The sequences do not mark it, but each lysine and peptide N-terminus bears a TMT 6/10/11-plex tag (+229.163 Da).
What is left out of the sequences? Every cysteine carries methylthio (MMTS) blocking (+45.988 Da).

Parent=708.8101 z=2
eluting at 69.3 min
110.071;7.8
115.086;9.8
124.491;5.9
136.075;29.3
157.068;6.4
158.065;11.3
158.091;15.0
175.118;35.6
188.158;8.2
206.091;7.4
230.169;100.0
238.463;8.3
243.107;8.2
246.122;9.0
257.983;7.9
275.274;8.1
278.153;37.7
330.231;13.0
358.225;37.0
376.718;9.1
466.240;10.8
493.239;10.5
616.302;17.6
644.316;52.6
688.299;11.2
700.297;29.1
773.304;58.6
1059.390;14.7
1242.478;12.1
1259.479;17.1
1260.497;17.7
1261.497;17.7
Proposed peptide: QGNDCGTQYR [0.90]
Chemical formula: C53[13C]4H90N17[15N]O20S2
Monoisotopic mass: 1415.6125 Da
Explained intensity: 61%
Backbone bonds with an ion: 4 of 9
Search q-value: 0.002
Measured neutral mass: 1415.606 Da
Order not fixed by the main ion series: G2-D4, C5-T7, Q8-Y9
Assignments:
immonium Y	136.075
y1-NH3	158.091
y1	175.118
cleaved tag	230.169
a1	330.231
b1	358.225
y3	466.240
b4	644.316
precursor-NH3²⁺	700.297
y6	773.304
y9	1059.390

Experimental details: Species listed for the study: Mus musculus and Rattus norvegicus. Proteins digested with trypsin, TMT 10-plex labelled, pooled, high-pH RP fractionated; biotinylated (formerly S-nitrosated) peptides enriched by avidin affinity; nano-LC C18 on Orbitrap, data-dependent CID MS/MS. enzyme=trypsin. Source instrument: Q Exactive HF.